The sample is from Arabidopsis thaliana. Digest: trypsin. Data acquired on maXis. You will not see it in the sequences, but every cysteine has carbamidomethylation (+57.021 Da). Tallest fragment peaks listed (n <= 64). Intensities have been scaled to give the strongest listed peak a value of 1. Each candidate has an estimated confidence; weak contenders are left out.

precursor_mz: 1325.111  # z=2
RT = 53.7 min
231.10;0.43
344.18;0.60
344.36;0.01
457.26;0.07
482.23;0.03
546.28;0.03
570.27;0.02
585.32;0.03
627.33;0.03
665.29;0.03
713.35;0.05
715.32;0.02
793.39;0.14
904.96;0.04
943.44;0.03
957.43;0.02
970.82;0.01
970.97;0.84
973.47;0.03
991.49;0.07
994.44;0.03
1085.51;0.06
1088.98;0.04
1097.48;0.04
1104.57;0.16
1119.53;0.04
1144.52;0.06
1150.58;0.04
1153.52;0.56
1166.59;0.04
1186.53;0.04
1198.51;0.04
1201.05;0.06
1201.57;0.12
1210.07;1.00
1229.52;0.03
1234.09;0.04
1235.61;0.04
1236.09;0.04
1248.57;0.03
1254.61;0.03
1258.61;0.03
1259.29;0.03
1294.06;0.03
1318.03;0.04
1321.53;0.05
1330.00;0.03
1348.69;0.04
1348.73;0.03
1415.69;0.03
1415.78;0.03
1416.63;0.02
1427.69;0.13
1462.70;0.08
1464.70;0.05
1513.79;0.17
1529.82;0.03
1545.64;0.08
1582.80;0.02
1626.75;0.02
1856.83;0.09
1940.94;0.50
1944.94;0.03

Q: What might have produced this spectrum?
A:
* (-17.03)-QAPGSGPSKPTIETEGDADNEQILPD 99%

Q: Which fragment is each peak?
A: 231.10 y2 | 344.18 y3 | 457.26 y4 | 585.32 y5 | 943.44 y8 | 1186.53 y11 | 1416.63 y13 | 1545.64 y14 | 1856.83 y17 | 1234.09 y24^2+ | 665.29 b8 | 793.39 b9 | 991.49 b11 | 1104.57 b12 | 1153.52 b23^2+ | 1210.07 b24^2+ | 1258.61 b25^2+ | 973.47 b11-H2O | 1144.52 b23-H2O^2+ | 1201.05 b24-H2O^2+ | 1201.57 b24-NH3^2+

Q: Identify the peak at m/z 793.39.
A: m/z 793.39 represents b9, namely the first 9 residues (QAPGSGPSK), charge 1+.

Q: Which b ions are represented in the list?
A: b8, b9, b11, b12, b23, b24 and b25.

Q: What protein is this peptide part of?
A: T-complex protein 1 subunit gamma (CCT3, Q84WV1), residues 530 to 555; it is shared, with other genes numbering 1.

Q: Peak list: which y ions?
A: y2, y3, y4, y5, y8, y11, y13, y14, y17 and y24.